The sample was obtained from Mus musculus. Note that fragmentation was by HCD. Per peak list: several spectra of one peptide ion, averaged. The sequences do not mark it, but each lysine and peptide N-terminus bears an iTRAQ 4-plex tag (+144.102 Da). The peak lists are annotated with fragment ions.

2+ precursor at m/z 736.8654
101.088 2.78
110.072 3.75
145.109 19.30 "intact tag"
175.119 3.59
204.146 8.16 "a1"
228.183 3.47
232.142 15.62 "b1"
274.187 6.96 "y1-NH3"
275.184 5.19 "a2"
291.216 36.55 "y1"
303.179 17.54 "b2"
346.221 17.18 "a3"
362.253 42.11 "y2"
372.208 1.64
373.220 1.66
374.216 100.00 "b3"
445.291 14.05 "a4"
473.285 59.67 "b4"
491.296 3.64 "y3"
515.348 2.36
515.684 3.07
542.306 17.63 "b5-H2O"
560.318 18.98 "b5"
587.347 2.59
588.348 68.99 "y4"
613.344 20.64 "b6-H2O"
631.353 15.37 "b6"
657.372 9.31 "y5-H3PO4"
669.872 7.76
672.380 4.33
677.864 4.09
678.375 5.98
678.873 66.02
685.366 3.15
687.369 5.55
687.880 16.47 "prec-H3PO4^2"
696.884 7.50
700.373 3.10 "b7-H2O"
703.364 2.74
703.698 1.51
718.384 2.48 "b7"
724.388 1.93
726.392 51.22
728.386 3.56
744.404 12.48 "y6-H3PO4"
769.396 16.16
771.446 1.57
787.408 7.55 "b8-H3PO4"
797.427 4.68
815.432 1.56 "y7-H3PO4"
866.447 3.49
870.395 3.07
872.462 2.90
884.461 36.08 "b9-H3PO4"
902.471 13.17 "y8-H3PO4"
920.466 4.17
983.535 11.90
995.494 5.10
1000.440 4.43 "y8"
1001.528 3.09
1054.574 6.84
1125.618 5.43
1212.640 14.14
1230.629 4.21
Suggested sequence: SAAVSASS(ph)PEAK
Confidence: very strong
Other contenders: none in contention
Modified residues: phosphorylation on S8
Formula: C53[13C]6H102N15[15N]2O24P
Monoisotopic mass: 1471.7163 Da
Explained intensity: 68%
Cleavages seen: 11 of 11
Protein: DNA mismatch repair protein Msh6 (Msh6, P54276)
Species: Mus musculus
Stretches of unproven order: none